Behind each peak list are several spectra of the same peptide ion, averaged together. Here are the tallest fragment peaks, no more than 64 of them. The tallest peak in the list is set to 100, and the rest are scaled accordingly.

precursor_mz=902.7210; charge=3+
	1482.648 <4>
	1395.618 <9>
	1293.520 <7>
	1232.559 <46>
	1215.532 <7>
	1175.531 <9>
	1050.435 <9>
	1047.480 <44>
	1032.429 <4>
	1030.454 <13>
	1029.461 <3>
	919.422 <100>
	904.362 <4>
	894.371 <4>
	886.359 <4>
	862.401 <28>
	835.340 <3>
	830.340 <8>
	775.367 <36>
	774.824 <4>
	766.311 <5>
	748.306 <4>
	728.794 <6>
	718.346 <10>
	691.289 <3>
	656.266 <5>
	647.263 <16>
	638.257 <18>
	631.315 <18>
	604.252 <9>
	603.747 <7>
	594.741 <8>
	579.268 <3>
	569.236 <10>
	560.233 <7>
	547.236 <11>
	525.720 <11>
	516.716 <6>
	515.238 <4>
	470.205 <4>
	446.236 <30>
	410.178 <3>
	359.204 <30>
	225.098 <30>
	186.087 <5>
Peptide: SHGQHGSGSSQSSSYGQQGSGSGQSPSR
Reliability: high, 99%
Monoisotopic mass: 2705.1410 Da
Intensity explained: 94%
Bonds covered: 21 of 27
Protein match: Hornerin (HRNR, Q86YZ3)
Taxon: Homo sapiens
Order not fixed by the main ion series: S1-H2, G3-Q4, S10-Q11, G23-Q24, P26-R28
Ion assignments:
m/z 359.20: y3
m/z 446.24: y4
m/z 631.32: y6
m/z 718.35: y7
m/z 775.37: y8
m/z 862.40: y9
m/z 919.42: y10
m/z 1047.48: y11
m/z 1175.53: y12
m/z 1232.56: y13
m/z 1395.62: y14
m/z 1482.65: y15
m/z 225.10: b2
m/z 410.18: b4
m/z 547.24: b5
m/z 604.25: b6
m/z 691.29: b7
m/z 748.31: b8
m/z 835.34: b9
m/z 1050.44: b11
m/z 525.72: b11 2+
m/z 569.24: b12 2+
m/z 656.27: b14 2+
m/z 766.31: b16 2+
m/z 830.34: b17 2+
m/z 894.37: b18 2+
m/z 1029.46: y11-H2O
m/z 1030.45: y11-NH3
m/z 515.24: y11-H2O 2+
m/z 579.27: y12-H2O 2+
m/z 1215.53: y13-NH3
m/z 904.36: b10-H2O
m/z 1032.43: b11-H2O
m/z 516.72: b11-H2O 2+
m/z 560.23: b12-H2O 2+
m/z 603.75: b13-H2O 2+
m/z 1293.52: b14-H2O
m/z 647.26: b14-H2O 2+
m/z 728.79: b15-H2O 2+
m/z 186.09: int(GQ)

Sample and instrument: The biological material was derived from Homo sapiens. Fragmented using HCD.